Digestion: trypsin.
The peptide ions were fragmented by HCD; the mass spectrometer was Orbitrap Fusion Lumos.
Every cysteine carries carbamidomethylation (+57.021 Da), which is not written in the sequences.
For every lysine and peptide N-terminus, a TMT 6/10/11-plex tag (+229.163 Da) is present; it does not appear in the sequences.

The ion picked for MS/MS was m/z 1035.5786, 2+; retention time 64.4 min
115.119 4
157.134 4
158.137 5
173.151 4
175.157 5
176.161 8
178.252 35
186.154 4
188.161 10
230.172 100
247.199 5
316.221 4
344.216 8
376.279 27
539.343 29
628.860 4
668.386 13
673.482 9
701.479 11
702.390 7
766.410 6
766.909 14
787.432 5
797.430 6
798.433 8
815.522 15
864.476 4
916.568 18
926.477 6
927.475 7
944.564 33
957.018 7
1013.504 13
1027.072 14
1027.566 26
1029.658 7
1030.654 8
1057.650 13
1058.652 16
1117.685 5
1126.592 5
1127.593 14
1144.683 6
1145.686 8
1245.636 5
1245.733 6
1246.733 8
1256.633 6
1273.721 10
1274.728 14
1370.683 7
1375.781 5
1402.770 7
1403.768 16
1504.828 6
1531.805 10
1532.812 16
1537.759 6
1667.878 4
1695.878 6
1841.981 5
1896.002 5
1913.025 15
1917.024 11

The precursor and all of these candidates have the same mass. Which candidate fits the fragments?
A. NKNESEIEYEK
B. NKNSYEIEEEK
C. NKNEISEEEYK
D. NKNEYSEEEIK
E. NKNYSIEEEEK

Selected: C, NKNEISEEEYK. The b and y ion matches total 10 for A, 4 for B, 17 for C, 6 for D and 4 for E.

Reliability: 0.99
Ion assignments:
ion	m/z
y1	376.28
y2	539.34
y3	668.39
y4	797.43
y5	926.48
y6	1013.50
y7	1126.59
b1	344.22
b2	701.48
b3	815.52
b4	944.56
b5	1057.65
b6	1144.68
b7	1273.72
b8	1402.77
b9	1531.81
b9++	766.41
a1	316.22
a2	673.48
a4	916.57
a5	1029.66
a7	1245.73
prec-NH3++	1027.07
cleaved tag	230.17
y5 13C	927.48
prec-NH3++ 13C	1027.57
a5 13C	1030.65
b5 13C	1058.65
b6 13C	1145.69
a7 13C	1246.73
b7 13C	1274.73
b9 13C	1532.81